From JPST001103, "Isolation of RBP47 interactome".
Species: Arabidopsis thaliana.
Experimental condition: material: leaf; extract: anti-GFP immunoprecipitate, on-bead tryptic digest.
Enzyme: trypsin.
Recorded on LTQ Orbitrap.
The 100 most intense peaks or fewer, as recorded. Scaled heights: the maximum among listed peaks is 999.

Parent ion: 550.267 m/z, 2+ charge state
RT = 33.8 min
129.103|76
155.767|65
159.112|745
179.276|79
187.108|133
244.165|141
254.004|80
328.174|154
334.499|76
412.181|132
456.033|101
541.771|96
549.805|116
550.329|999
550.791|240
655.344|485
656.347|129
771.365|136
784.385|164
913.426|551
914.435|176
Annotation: 244.165 (y(2)) | 655.344 (y(6)) | 328.174 (y(6)^2+) | 784.385 (y(7)) | 913.426 (y(8)) | 187.108 (b(2)) | 129.103 (y(1)-H2O) | 159.112 (a(2)) | 412.181 (EPNA internal) | 656.347 (y(6) isotope) | 914.435 (y(8) isotope)
Possible peptides:
1. SVEEPNAEPK	0.90
Formula: C46H74N12O19
Bonds covered: 4 of 9
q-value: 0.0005
Order not fixed by the main ion series: S1-V2, P5-E8, P9-K10